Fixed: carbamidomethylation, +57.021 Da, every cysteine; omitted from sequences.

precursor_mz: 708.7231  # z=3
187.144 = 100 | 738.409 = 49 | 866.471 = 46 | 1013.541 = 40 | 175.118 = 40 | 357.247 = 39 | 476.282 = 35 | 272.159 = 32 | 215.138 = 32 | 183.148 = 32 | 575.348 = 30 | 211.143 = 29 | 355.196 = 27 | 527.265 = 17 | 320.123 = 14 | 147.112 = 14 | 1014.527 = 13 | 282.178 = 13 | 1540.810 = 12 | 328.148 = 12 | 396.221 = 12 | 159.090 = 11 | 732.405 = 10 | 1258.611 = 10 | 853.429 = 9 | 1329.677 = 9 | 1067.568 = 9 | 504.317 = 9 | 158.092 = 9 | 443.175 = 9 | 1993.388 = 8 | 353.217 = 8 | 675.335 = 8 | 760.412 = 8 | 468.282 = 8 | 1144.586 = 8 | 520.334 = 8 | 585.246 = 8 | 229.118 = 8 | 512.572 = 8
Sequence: TISALVPLANMFQYVSTLR
Match confidence: 99%
Modifications: none
Formula: C97H158N24O27S
Calculated monoisotopic mass: 2123.1449 Da
Precursor mass error: +1.2 ppm
Bond coverage: 10 of 18
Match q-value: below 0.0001
From protein: Elongation factor G, mitochondrial (PHATRDRAFT_11189, B7FVU7)
Location: 674-692
Organism: Phaeodactylum tricornutum
Observed mass: 2123.147 Da
Residues the ladder does not order: T1-I2, S3-L8, S16-L18
Assigned peaks: y1-17 158.092; y1 175.118; int PL-28 183.148; a2 187.144; int PL 211.143; b2 215.138; int ISA 272.159; int PLA 282.178; b4-18 355.196; int PLAN 396.221; b5-18 468.282; y4 476.282; int PLANM 527.265; y5 575.348; y6 738.409; y7 866.471; y8 1013.541; y9 1144.586; y10 1258.611; y11 1329.677

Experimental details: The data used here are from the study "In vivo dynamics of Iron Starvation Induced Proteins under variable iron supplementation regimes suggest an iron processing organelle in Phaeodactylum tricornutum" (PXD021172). The sample is from Phaeodactylum tricornutum. Sample conditions: material: cells. For digestion, trypsin was used. MS instrument: Q Exactive Plus.